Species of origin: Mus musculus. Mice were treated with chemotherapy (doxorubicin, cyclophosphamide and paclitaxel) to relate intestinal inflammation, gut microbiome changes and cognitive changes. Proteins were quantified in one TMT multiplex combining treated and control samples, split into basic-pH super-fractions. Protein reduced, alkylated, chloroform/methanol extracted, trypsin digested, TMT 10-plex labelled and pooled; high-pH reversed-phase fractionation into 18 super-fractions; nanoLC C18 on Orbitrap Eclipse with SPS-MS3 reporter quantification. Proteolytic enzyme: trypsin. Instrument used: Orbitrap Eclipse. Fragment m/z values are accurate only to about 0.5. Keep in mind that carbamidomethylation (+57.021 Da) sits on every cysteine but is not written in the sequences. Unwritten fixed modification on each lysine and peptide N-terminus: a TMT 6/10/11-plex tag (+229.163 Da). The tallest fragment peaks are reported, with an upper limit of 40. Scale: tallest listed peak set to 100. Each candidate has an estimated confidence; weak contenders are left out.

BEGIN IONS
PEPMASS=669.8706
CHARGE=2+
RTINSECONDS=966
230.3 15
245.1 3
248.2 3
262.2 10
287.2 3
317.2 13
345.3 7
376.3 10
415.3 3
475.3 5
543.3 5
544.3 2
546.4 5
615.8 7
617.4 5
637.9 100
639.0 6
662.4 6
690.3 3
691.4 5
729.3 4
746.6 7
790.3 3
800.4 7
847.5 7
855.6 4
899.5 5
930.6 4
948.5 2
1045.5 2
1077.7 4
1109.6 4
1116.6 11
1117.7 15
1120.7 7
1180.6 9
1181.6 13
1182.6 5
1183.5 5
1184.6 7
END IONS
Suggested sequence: DM[Oxidation]TEAAVK
Conf.: 90%
Lower-ranked matches: -
Theoretical neutral mass: 1337.7266 Da; Mass error: -0.0 ppm; Cleavages seen: 6 of 7; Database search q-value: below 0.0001; Source protein: Alkaline phosphatase (Akp3, F8VQM0); Position in protein: 309-316; Taxon: Mus musculus
Assignments:
- 317.2: a1
- 345.3: b1
- 376.3: y1
- 475.3: y2
- 546.4: y3
- 617.4: y4
- 847.5: y6